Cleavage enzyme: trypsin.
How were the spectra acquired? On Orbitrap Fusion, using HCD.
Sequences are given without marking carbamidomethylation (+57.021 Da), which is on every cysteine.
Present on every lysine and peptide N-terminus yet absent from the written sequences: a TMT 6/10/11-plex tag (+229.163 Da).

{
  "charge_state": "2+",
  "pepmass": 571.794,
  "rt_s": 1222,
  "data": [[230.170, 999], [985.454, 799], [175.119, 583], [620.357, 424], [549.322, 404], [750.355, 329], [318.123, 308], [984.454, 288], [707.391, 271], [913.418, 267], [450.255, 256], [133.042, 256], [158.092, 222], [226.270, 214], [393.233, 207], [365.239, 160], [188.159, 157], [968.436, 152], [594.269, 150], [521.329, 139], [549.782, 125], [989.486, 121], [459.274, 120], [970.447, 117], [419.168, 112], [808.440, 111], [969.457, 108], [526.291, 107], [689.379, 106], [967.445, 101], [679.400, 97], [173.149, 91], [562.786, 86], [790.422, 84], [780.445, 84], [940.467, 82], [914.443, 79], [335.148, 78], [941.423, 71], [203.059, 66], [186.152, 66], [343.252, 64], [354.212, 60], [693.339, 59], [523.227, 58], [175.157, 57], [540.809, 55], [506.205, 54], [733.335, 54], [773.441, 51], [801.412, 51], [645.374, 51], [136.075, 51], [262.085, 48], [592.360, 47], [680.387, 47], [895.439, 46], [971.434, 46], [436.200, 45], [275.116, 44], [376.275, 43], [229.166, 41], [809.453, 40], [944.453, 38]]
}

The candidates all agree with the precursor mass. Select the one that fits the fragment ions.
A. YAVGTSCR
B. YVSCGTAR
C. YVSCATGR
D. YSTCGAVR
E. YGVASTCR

E
Matching b and y ions: 7 for A, 3 for B, 3 for C, 3 for D and 13 for E.

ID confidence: 99%
Fragment ions:
133.042,C(cam) immonium
136.075,Y immonium
158.092,y1-NH3
175.119,y1
230.170,whole tag
262.085,TC internal
318.123,y2-NH3
335.148,y2
365.239,a1
393.233,b1
419.168,y3-NH3
436.200,y3
450.255,b2
506.205,y4-NH3
521.329,a3
523.227,y4
549.322,b3
562.786,parent-H2O++
594.269,y5
620.357,b4
679.400,a5
689.379,b5-H2O
693.339,y6
707.391,b5
733.335,y7-NH3
750.355,y7
780.445,a6
790.422,b6-H2O
808.440,b6